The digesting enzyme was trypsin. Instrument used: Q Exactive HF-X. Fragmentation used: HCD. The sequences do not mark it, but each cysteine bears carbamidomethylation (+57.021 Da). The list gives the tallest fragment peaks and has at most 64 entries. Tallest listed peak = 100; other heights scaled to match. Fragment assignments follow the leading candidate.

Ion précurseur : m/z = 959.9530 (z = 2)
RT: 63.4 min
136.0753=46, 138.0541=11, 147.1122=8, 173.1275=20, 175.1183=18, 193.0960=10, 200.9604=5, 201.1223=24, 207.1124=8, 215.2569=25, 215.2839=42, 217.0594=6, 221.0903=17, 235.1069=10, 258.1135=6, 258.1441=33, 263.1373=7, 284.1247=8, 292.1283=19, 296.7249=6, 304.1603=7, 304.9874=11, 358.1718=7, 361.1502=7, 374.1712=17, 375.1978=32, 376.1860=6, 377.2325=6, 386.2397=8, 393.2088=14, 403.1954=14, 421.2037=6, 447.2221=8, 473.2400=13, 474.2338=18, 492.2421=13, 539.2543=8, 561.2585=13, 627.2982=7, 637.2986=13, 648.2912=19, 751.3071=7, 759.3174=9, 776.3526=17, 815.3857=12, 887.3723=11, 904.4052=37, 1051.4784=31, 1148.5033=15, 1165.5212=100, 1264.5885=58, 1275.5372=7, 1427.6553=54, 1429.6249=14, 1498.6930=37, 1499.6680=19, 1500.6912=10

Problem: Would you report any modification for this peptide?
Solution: None.

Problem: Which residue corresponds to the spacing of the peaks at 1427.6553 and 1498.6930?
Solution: For a gap of 71.0377, the match is alanine (A), with residue mass 71.0371.

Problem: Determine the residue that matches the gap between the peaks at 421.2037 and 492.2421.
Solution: Here the gap is 71.0384, a match for alanine (A) with its residue mass of 71.0371.

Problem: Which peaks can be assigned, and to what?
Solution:
  175.12 y1 +R
  304.16 y2 +E
  375.20 y3 +A
  561.26 y5 +AD
  648.29 y6 +S
  776.35 y7 +Q
  904.41 y8 +Q
  1051.48 y9 +F
  1165.52 y10 +N
  1264.59 y11 +V
  1427.66 y12 +Y
  1498.69 y13 +A
  201.12 b2 +SL
  258.14 b3 +G
  421.20 b4 +Y
  492.24 b5 +A
  358.17 y3-17
  759.32 y7-17
  887.37 y8-17
  1148.50 y10-17
  403.20 b4-18
  474.23 b5-18
  637.30 b6-18
  173.13 a2
  393.21 a4
  193.10 internal GY-28
  207.11 internal YA-28
  221.09 internal GY
  235.11 internal YA
  263.14 internal YV
  292.13 internal GYA
  136.08 imm. Y

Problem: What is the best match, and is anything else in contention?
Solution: SLGYAYVNFQQSADAER
ID confidence: 99%
Runners-up: none

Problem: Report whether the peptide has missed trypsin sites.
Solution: No missed cleavages.